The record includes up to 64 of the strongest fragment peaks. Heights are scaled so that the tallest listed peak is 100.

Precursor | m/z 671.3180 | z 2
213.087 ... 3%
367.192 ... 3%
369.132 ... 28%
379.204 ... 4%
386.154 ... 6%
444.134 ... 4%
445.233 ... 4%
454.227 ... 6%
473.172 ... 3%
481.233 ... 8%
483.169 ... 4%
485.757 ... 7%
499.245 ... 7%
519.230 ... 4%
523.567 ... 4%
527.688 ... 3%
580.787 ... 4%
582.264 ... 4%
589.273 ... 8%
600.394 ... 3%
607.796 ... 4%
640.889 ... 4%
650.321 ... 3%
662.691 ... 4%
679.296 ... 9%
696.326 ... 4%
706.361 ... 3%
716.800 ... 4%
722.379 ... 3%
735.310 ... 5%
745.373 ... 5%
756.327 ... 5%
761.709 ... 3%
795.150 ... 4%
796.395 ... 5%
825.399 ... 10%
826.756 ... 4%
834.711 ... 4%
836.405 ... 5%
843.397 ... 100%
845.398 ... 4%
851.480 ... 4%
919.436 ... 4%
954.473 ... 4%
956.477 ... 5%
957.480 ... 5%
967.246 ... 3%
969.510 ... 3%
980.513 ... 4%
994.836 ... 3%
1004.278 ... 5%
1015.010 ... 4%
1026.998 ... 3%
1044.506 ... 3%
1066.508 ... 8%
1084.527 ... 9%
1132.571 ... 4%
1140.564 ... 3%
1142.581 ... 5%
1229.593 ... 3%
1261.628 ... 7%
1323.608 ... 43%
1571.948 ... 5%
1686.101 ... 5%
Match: QEQLPDLNTHF (fairly confident, 90%)
Modified residues: none; Theoretical neutral mass: 1340.6361 Da; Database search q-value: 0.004; Protein match: EVI5-like protein (EVI5L, Q96CN4); Measured neutral mass: 1340.621 Da; Order not shown by the fragments: Q1-E2, P5-F11
Explained peaks:
213.09  internal PD
369.13  b3-NH3
386.15  b3
454.23  internal QLPD
481.23  b4-H2O
499.25  b4
825.40  y7-H2O
843.40  y7
956.48  y8
957.48  y8 iso1
1066.51  y9-H2O
1084.53  y9

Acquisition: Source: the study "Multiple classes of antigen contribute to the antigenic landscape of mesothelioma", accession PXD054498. organism=Homo sapiens. Experimental condition: material: pleural effusion cells; clinical group: epithelioid malignant pleural mesothelioma; extract: HLA class I peptides (W6/32 immunoprecipitation). Measurement was carried out with no protease digestion. Instrument used: Bruker Daltonics timsTOF series.